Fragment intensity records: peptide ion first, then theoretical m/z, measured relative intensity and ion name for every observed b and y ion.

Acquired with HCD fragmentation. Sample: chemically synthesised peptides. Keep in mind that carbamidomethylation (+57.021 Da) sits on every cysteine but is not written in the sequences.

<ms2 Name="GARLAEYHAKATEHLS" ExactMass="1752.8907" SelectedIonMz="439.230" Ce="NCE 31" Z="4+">
<mz>106.050 110.071 129.066 143.087 219.134 235.148 285.167 293.645 299.669 300.156 331.842 356.193 386.196 390.212 393.211 398.251 428.730 449.730 466.909 469.288 485.249 497.259 512.595 542.618 549.296 550.290 566.297 578.791 584.815 586.283 598.331 635.339 643.312 657.320 678.831 699.860 761.394 768.389 785.415 856.452 898.453 969.490</mz>
<intensity>21 62 4 2 15 4 22 1 3 1 7 9 12 4 2 11 7 28 1 25 16 39 100 3 11 7 4 9 4 7 71 3 5 7 3 11 28 4 4 5 3 2</intensity>
<assignment>"y1" "imm(H)" "b2" "b3 2+" "y2" "b5 2+" "b3" "y5 2+" "b6 2+" "b8 3+" "y9 3+" "y3" "y10 3+" "b11 3+" "y7 2+" "b4" "y8 2+" "b8 2+" "b13 3+" "b5" "b9 2+" "y9 2+" "b14 3+" "y14 3+" "b10 2+" "b15 3+" "y15 3+" "y10 2+" "b11 2+" "y5" "b6" "b12 2+" "y11 2+" "y6" "y12 2+" "b13 2+" "b7" "b14 2+" "y7" "y8" "b8" "b9"</assignment>
</ms2>

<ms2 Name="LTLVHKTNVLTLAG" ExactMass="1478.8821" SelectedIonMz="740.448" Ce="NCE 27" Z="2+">
<mz>147.076 215.139 260.160 328.223 361.208 427.292 454.272 474.292 503.806 527.306 560.348 564.350 573.361 576.840 610.872 633.382 667.414 683.906 692.445 702.932 793.493 907.536 916.546 1006.604 1053.605 1119.688 1152.674 1220.736 1265.758</mz>
<intensity>10 61 17 15 15 15 3 6 25 4 40 19 5 4 100 8 86 5 8 69 7 17 9 36 23 38 5 17 3</intensity>
<assignment>"y2" "b2" "y3" "b3" "y4" "b4" "b8 2+" "y5" "b9 2+" "y10 2+" "b10 2+" "b5" "y6" "y11 2+" "b11 2+" "y12 2+" "b12 2+" "y13 2+" "b6" "b13 2+" "b7" "b8" "y9" "b9" "y10" "b10" "y11" "b11" "y12"</assignment>
</ms2>

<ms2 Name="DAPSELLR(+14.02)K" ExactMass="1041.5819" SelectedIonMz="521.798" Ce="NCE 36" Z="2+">
<mz>147.113 187.071 284.124 317.230 336.724 380.240 428.766 430.314 464.285 543.398 672.440 759.472 856.525</mz>
<intensity>2 9 2 3 1 9 100 11 5 18 27 75 37</intensity>
<assignment>"y1" "b2" "b3" "y2" "y5 2+" "y6 2+" "y7 2+" "y3" "y8 2+" "y4" "y5" "y6" "y7"</assignment>
</ms2>

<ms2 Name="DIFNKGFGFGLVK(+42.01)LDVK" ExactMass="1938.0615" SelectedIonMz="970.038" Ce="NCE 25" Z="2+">
<mz>147.113 229.118 246.181 361.208 376.187 474.292 490.230 618.325 644.398 675.346 725.427 733.396 743.466 782.448 822.414 847.451 855.983 879.436 896.985 912.525 913.572 1060.640 1117.662 1196.610 1264.730 1295.678 1321.751 1449.846 1465.784 1578.868 1693.895</mz>
<intensity>12 7 74 21 7 13 8 6 31 7 20 16 13 39 29 9 55 5 5 29 26 18 55 8 20 15 100 8 7 6 41</intensity>
<assignment>"y1" "b2" "y2" "y3" "b3" "y4" "b4" "b5" "y5" "b6" "y13 2+" "b13 2+" "y6" "y14 2+" "b7" "b15 2+" "y15 2+" "b8" "b16 2+" "y16 2+" "y8" "y9" "y10" "b11" "y11" "b12" "y12" "y13" "b13" "b14" "b15"</assignment>
</ms2>

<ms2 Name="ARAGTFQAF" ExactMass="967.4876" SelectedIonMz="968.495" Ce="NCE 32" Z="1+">
<mz>166.086 228.146 365.182 457.252 512.250 604.320 732.379 741.357 803.416</mz>
<intensity>31 61 48 34 35 62 68 45 100</intensity>
<assignment>"y1" "b2" "y3" "b5" "y4" "b6" "b7" "y7" "b8"</assignment>
</ms2>

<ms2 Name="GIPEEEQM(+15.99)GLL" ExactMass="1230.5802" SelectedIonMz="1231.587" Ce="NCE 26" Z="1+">
<mz>449.243 526.251 577.301 655.293 706.344 783.352 835.387 930.387 987.409 1061.482 1100.493</mz>
<intensity>3 2 11 2 4 8 3 33 13 100 35</intensity>
<assignment>"y4" "b5" "y5" "b6" "y6" "b7" "y7" "b8" "b9" "y9" "b10"</assignment>
</ms2>